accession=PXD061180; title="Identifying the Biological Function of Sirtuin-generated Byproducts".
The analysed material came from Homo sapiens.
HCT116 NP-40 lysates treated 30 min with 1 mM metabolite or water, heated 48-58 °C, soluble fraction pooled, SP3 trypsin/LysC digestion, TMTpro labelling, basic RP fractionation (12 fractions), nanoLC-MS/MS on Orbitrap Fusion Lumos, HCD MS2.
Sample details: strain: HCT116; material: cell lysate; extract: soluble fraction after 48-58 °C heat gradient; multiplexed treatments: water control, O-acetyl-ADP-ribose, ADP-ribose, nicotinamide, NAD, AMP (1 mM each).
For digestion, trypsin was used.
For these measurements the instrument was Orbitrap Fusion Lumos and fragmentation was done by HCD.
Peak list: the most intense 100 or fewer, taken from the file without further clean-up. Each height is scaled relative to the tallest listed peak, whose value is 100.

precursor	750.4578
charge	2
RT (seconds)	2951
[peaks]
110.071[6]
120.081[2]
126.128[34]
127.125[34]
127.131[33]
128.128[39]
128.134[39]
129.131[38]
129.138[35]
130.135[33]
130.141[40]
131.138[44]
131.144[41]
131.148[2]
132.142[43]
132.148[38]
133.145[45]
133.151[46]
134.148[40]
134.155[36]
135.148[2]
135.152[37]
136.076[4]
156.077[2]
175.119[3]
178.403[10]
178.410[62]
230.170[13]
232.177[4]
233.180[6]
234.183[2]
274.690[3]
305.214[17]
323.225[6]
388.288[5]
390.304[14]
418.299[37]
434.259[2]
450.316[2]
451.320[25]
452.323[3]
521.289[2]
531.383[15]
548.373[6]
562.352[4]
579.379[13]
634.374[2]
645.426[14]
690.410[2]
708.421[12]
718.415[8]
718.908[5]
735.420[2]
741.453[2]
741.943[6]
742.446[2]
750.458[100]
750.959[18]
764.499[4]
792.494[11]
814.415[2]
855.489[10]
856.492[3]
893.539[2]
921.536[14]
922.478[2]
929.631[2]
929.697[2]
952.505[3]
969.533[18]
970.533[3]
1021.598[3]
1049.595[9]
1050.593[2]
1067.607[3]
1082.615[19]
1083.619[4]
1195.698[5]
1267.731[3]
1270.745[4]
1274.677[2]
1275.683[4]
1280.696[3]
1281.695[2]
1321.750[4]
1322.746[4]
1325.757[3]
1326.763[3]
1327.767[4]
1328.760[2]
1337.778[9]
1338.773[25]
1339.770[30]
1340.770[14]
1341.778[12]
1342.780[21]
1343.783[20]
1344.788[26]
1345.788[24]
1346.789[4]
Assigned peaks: y(1) at 451.320, y(2) at 579.379, y(3) at 708.421, y(4) at 855.489, y(5) at 969.533, y(6) at 1082.615, b(1) at 418.299, b(2) at 531.383, b(3) at 645.426, b(4) at 792.494, b(5) at 921.536, b(6) at 1049.595, y(2)-NH3 at 562.352, y(3)-H2O at 690.410, y(5)-NH3 at 952.505, a(1) at 390.304, a(4) at 764.499, a(5) at 893.539, a(6) at 1021.598, parent-H2O++ at 741.453, parent-NH3++ at 741.943, parent++ at 750.458, Imm-F at 120.081, whole tag at 305.214, tag reporter at 126.128, tag reporter at 127.125, tag reporter at 127.131, tag reporter at 128.128, tag reporter at 128.134, tag reporter at 129.131, tag reporter at 129.138, tag reporter at 130.135, tag reporter at 130.141, tag reporter at 131.138, tag reporter at 131.144, tag reporter at 131.148, tag reporter at 132.142, tag reporter at 132.148, tag reporter at 133.145, tag reporter at 133.151, tag reporter at 134.148, tag reporter at 134.155, tag reporter at 135.148, tag reporter at 135.152, y(1) isotope at 452.323, parent-NH3++ isotope at 742.446, parent++ isotope at 750.959, y(4) isotope at 856.492, y(5) isotope at 970.533, b(6) isotope at 1050.593, y(6) isotope at 1083.619
Top hit: (tmtpro)-IINFEQK(tmtpro) 0.99
Elemental formula: C57[13C]14H116N12[15N]4O18
Calculated mass: 1498.9005 Da
Mass error: +0.4 ppm
Intensity explained: 73%
Bonds covered: 6 of 6
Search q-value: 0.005
Organism: Homo sapiens
Peptide ends: one end was not made by the enzyme
Order not fixed by the main ion series: none